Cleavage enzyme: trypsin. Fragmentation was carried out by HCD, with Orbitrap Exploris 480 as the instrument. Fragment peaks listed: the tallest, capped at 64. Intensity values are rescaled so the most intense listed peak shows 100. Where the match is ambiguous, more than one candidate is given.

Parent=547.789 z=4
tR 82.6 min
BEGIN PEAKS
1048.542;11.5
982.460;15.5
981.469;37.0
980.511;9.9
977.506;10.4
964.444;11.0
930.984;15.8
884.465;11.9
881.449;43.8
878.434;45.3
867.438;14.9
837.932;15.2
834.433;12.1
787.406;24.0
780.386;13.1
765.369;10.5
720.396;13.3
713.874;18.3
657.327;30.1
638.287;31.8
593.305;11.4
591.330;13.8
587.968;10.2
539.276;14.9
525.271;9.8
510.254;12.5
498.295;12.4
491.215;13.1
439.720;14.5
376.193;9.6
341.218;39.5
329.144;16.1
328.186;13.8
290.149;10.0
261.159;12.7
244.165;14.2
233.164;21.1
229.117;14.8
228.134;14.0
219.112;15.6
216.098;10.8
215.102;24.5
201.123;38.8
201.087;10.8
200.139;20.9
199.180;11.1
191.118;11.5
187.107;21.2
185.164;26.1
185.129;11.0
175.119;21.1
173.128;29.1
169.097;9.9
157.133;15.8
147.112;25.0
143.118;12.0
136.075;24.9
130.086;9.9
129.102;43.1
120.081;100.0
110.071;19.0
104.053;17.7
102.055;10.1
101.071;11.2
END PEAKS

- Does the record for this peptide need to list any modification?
  No, nothing to report.

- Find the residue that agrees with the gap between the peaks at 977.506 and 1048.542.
  The difference is 71.036, which corresponds to alanine (A), residue mass 71.037.

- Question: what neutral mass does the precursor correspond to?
  (m/z − 1.00728) × 4 = 2187.127 Da.

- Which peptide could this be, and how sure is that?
  VDIVSTFLGAHAVPEEYKGR 99%

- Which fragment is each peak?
  102.055 Imm-E, 110.071 Imm-H, 120.081 Imm-F, 136.075 Imm-Y, 175.119 y1, 187.107 a2, 215.102 b2, 328.186 b3, 439.720 y7²⁺, 525.271 y14³⁺, 587.968 y16³⁺, 593.305 y10²⁺, 657.327 y12²⁺, 713.874 y13²⁺, 787.406 y14²⁺, 837.932 y15²⁺, 878.434 y7, 881.449 y16²⁺, 930.984 y17²⁺, 977.506 y8, 1048.542 y9

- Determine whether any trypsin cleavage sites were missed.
  Missed cleavages: 1; C-terminal to K18.

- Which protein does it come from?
  Imidazolonepropionase (hutI, A0A6N2RDH4, Bacteroides intestinalis), residues 177 to 196.